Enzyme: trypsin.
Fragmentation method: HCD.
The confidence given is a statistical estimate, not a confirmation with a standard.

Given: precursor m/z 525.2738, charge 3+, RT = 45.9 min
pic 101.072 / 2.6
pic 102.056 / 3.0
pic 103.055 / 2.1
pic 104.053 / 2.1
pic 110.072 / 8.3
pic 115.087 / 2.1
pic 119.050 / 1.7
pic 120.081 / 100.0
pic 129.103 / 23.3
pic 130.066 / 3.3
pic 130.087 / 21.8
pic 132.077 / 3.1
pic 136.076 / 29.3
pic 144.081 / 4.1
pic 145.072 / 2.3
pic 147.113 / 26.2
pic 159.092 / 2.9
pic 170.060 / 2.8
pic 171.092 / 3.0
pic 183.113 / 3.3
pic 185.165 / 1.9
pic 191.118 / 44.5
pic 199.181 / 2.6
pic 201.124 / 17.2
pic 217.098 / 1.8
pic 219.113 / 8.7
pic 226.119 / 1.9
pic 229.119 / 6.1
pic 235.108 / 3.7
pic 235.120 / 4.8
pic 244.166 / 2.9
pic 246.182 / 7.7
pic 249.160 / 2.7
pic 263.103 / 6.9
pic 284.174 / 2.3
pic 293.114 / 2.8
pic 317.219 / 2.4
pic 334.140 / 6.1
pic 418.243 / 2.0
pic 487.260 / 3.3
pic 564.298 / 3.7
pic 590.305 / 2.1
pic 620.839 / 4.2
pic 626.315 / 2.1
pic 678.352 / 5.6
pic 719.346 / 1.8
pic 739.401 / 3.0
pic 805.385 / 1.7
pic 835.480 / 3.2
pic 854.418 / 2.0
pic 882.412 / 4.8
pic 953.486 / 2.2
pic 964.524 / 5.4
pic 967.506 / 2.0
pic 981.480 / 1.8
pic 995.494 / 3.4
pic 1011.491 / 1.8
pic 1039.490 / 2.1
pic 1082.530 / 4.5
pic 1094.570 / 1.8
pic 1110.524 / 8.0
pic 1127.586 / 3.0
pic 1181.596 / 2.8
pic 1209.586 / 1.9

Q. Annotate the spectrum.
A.
imm. F	120.08
a2	191.12
imm. Y	136.08
y1	147.11
y1-18	129.10
y1-17	130.09
internal DL-28	201.12
b2	219.11
y2	246.18
internal FD	263.10
internal DL	229.12
b3	334.14
y11^2	678.35
y8	964.52
y10^2	620.84
internal YA	235.11
y9^2	564.30
y7	835.48
imm. E	102.06
y9	1127.59
internal YE	293.11
imm. Q	101.07
y3	317.22
y7^2	418.24

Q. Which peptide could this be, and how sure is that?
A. AFDLYEQRYAAVK (0.99)

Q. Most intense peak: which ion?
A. The peak at m/z 120.081 is the ion imm. F, which here means the immonium ion of phenylalanine.

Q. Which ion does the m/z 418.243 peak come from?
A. The peak at m/z 418.243 is y7^2: the last 7 residues (QRYAAVK), charge 2+.

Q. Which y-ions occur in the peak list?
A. y1, y2, y3, y7, y8, y9, y10 and y11.

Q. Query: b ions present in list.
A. b2 and b3.